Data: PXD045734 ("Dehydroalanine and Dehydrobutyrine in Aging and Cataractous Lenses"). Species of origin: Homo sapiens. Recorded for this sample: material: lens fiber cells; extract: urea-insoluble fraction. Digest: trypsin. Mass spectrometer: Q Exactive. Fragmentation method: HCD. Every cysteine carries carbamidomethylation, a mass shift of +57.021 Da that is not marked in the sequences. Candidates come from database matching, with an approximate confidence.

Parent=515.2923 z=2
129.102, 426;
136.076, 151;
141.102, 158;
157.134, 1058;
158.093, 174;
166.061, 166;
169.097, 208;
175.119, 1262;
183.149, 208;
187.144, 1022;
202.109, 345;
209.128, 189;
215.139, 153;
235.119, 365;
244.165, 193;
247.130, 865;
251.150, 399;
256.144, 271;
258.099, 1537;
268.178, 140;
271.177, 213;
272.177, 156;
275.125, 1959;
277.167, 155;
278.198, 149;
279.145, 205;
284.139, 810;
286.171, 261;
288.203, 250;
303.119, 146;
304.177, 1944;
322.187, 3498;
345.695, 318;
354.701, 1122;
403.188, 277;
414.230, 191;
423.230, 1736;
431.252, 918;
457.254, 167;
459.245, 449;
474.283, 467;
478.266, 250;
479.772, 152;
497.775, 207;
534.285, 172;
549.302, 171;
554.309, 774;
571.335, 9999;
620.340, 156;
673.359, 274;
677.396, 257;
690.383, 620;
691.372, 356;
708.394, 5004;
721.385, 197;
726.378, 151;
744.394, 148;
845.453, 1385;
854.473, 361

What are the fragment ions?
a2 157.134, y1-NH3 158.093, y1 175.119, int HP 235.119, int HH-CO 247.130, int IH 251.150, int PW-CO 256.144, y2-NH3 271.177, int HH 275.125, int PW 284.139, y4++ 286.171, y2 288.203, b3-H2O 304.177, b3 322.187, y5++ 354.701, y6++ 423.230, a4 431.252, y3-NH3 457.254, b4 459.245, y3 474.283, y7++ 479.772, int HPWI 534.285, y4-NH3 554.309, y4 571.335, y5-NH3 691.372, y5 708.394, y6 845.453

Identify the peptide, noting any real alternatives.
AIHHPWIR
Assignment confidence: confident, 99%

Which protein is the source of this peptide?
Alpha-crystallin B chain (CRYAB, P02511), residues 4 to 11.

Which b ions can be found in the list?
b3 and b4.

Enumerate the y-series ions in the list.
y1, y2, y3, y4, y5, y6 and y7.

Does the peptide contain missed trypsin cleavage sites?
Missed sites: 0.